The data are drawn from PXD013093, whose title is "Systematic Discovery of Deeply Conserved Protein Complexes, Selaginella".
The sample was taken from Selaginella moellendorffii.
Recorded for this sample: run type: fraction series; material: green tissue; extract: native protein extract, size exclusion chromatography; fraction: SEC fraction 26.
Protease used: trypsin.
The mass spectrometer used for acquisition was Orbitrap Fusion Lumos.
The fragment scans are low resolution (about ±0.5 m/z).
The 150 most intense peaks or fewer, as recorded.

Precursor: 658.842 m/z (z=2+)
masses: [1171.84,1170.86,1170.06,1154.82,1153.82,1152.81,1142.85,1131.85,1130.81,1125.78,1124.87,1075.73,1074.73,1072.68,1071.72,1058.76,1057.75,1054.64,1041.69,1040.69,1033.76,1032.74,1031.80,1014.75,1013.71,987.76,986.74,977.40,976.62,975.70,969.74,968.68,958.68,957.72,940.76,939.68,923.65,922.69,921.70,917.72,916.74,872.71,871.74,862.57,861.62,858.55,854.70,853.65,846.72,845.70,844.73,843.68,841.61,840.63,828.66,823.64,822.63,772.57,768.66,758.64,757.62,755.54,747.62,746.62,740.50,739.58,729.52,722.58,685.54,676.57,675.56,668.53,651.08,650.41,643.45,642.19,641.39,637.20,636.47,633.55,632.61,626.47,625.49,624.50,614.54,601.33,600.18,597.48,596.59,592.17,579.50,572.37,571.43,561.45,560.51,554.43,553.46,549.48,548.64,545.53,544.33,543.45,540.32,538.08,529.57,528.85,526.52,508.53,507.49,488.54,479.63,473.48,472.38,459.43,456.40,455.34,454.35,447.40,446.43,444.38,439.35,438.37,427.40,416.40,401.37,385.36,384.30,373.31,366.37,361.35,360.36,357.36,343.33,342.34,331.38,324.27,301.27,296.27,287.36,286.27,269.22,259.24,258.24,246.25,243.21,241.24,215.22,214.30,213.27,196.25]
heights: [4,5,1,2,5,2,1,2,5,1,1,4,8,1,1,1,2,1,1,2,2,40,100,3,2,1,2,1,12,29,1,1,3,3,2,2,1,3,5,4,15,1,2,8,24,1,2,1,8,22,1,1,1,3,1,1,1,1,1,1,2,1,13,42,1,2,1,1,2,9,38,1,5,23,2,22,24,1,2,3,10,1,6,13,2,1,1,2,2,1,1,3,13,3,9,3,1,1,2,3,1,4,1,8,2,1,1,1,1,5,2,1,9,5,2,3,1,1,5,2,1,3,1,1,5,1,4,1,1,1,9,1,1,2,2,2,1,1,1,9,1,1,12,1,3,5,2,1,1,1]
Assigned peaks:
446.43: y4
545.53: y5
632.61: y6
746.62: y7
845.70: y8
916.74: y9
1031.80: y10
1130.81: y11
286.27: b2
401.37: b3
472.38: b4
571.43: b5
986.74: b9
1170.86: b11
1014.75: y10-NH3
854.70: b8-NH3
1152.81: b11-H2O
1153.82: b11-NH3
258.24: a2
543.45: a5
958.68: a9
447.40: y4 isotope
473.48: b4 isotope
572.37: b5 isotope
633.55: y6 isotope
747.62: y7 isotope
846.72: y8 isotope
917.72: y9 isotope
987.76: b9 isotope
1032.74: y10 isotope
1131.85: y11 isotope
1154.82: b11-NH3 isotope
1171.84: b11 isotope
Proposed peptides:
1. WVDAVNSVDAIK (very likely, 90%)
Mods: none; Molecular formula: C59H93N15O19; Monoisotopic mass: 1315.6772 Da; Matched intensity: 47%; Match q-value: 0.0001